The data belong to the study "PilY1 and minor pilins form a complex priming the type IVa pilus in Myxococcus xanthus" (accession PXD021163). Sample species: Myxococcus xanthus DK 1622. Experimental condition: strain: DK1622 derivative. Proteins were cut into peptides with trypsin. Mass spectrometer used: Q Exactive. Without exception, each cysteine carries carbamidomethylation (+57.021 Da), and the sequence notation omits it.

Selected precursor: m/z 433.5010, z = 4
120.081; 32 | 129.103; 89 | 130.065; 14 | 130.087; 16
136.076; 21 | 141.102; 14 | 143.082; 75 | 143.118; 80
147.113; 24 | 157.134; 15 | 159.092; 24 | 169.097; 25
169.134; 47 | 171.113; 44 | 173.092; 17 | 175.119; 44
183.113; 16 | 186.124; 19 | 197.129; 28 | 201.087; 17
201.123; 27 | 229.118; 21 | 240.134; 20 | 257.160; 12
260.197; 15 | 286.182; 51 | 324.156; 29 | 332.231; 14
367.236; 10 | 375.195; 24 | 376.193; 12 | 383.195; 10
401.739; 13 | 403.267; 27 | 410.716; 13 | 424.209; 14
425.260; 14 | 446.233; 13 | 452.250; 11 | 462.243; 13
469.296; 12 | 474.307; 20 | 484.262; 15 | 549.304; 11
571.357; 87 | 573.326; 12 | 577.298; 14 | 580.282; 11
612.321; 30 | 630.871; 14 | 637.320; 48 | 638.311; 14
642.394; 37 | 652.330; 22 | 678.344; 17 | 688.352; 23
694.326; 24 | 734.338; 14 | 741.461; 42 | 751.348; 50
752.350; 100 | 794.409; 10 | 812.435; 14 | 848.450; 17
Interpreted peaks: 147.113 y1 | 332.231 y3 | 403.267 y4 | 474.307 y5 | 571.357 y6 | 286.182 y6++ | 642.394 y7 | 741.461 y8 | 469.296 y10++ | 630.871 y13++ | 143.082 b2 | 794.409 b8 | 446.233 b9++ | 129.103 y1-H2O | 130.087 y1-NH3 | 186.124 a3 | 240.134 int(APA) | 257.160 int(AGK) | 324.156 int(PPE) | 367.236 int(PVVA) | 452.250 int(EKPP)
Peptide candidates:
1) AAAEKPPEPVVAPAAGKK [0.99]
Mods: none | Chemical formula: C78H131N21O23 | Calculated mass: 1729.9727 Da | Precursor error: +1.3 ppm | Share of listed intensity explained: 38% | Backbone bonds with an ion: 11 of 17 | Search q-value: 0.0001 | Taxon: Myxococcus xanthus | Neutral mass: 1729.975 Da